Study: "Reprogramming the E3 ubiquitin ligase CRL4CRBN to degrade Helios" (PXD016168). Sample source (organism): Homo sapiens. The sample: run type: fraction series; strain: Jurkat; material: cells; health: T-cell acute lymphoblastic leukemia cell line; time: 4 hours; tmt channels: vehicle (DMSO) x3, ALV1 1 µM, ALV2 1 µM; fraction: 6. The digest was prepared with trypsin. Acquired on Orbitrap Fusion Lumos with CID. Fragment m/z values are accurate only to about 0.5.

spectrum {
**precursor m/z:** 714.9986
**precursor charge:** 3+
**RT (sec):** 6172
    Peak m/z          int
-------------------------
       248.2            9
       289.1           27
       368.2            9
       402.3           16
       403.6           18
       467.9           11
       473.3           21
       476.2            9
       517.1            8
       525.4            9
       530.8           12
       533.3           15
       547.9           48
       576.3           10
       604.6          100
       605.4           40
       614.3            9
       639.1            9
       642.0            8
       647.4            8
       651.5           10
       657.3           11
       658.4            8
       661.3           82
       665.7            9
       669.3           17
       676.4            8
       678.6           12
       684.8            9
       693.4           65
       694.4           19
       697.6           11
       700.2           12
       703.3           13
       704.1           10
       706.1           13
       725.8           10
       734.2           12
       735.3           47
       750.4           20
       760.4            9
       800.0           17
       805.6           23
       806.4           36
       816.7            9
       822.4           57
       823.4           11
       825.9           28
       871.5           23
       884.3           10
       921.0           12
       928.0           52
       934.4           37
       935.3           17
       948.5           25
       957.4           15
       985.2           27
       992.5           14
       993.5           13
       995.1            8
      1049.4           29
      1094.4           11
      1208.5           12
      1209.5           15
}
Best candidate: (+229.16)-M(+15.99)AGVMAQC(+57.02)GGLEC(+57.02)MLNR
How sure: 0.65
Not ruled out: (+229.16)-MAGVM(+15.99)AQC(+57.02)GGLEC(+57.02)MLNR, 0.35
These differ only in where the modification sits.
Source protein: E3 ubiquitin-protein ligase UBR4 (UBR4, Q5T4S7)
Protein positions: 4475-4491
Organism: Homo sapiens
Annotation for the leading candidate:
- 289.1: y2
- 402.3: y3
- 525.4: y9++
- 533.3: y4
- 547.9: b8++
- 576.3: b9++ or a4
- 604.6: b10++
- 661.3: b11++
- 669.3: y11++
- 693.4: y5
- 694.4: y5 isotope
- 725.8: b12++
- 735.3: b5
- 806.4: b6
- 822.4: y6
- 823.4: y6 isotope
- 871.5: b14++
- 928.0: b15++
- 934.4: b7
- 985.2: b16++
- 992.5: y8
- 1049.4: y9
- 1094.4: b8
- 1208.5: b10
- 1209.5: y10